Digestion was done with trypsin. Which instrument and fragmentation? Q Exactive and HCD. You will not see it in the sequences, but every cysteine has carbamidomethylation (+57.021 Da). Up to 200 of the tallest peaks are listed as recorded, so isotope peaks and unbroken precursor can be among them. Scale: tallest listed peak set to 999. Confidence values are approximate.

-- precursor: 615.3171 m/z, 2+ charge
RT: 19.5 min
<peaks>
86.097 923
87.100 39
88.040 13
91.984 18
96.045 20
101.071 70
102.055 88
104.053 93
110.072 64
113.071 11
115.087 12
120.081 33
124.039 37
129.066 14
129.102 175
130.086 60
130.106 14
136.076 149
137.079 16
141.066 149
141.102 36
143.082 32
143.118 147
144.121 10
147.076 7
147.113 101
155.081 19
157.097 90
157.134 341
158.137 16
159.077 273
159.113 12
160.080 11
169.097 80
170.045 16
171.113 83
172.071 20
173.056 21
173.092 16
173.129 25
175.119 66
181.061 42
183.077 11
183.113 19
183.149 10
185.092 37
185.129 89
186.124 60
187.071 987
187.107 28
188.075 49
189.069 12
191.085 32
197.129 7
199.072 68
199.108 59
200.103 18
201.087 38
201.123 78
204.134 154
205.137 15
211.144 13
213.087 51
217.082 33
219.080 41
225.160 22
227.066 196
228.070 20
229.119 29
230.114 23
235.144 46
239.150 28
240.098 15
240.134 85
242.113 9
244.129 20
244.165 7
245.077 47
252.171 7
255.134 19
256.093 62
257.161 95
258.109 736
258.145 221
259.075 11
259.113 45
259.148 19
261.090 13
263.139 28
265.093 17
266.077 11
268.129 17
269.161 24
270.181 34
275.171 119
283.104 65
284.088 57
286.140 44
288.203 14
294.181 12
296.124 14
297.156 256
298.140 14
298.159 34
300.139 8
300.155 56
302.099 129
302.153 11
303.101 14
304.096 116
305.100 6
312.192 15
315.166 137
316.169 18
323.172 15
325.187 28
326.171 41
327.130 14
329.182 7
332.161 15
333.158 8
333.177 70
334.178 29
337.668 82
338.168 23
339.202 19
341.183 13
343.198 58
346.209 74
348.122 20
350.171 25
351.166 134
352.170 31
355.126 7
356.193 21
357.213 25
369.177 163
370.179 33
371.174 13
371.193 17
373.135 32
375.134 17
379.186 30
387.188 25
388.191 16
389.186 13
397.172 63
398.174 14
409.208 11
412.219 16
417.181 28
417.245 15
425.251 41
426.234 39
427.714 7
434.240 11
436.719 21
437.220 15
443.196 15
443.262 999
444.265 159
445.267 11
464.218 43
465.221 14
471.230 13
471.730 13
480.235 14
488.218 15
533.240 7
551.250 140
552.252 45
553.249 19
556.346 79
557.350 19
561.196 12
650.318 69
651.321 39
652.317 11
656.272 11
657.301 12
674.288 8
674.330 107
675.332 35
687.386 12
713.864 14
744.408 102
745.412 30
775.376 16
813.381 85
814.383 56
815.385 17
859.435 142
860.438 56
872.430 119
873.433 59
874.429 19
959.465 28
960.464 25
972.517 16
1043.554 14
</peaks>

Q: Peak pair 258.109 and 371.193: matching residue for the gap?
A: The separation is 113.084, consistent with leucine or isoleucine (L/I) at residue mass 113.084.

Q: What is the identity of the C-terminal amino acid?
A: Lysine, written K.

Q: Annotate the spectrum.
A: 147.11 is y1 +K, 275.17 is y2 +Q, 346.21 is y3 +A, 443.26 is y4 +P, 556.35 is y5 +I, 687.39 is y6 +M, 744.41 is y7 +G, 859.44 is y8 +D, 972.52 is y9 +I, 1043.55 is y10 +A, 187.07 is b2 +GE, 258.11 is b3 +A, 371.19 is b4 +I, 674.29 is b7 +DGM, 129.10 is y1-H2O, 130.09 is y1-NH3, 257.16 is y2-H2O, 258.15 is y2-NH3, 329.18 is y3-NH3, 425.25 is y4-H2O, 426.23 is y4-NH3, 240.10 is b3-H2O, 656.27 is b7-H2O, 159.08 is a2, 230.11 is a3, 343.20 is a4, 141.10 is internal PA-CO, 157.13 is internal AI-CO, 169.10 is internal PA, 173.06 is internal DG, 173.09 is internal EA-CO, 183.08 is internal EA-H2O, 183.15 is internal IP-CO, 185.13 is internal AI, 189.07 is internal GM, 200.10 is internal AQ, 201.09 is internal EA, 201.12 is internal ID-CO, 211.14 is internal IP, 229.12 is internal ID, 286.14 is internal IDG, 297.16 is internal PAQ, 300.16 is internal AID, 302.15 is internal GMI, 304.10 is internal DGM, 417.18 is internal IDGM, 86.10 is immonium L/I, 88.04 is immonium D, 101.07 is immonium Q, 102.06 is immonium E, 104.05 is immonium M, 87.10 is immonium L/I M+1, 130.11 is y1-H2O M+1, 158.14 is internal AI-CO M+1, 160.08 is a2 M+1, 188.08 is b2 M+1, 259.11 is b3 M+1, 259.15 is y2-NH3 M+1, 298.16 is internal PAQ M+1, 305.10 is internal DGM M+1, 444.27 is y4 M+1, 445.27 is y4 M+2, 557.35 is y5 M+1, 745.41 is y7 M+1, 860.44 is y8 M+1

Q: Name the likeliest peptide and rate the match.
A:
1) GEAIDGMIPAQK 99%

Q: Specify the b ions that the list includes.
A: b2, b3, b4 and b7.

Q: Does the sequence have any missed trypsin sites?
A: Missed cleavages: none.

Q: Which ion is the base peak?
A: The ion y4 accounts for m/z 443.262: the last 4 residues (PAQK), charge 1+.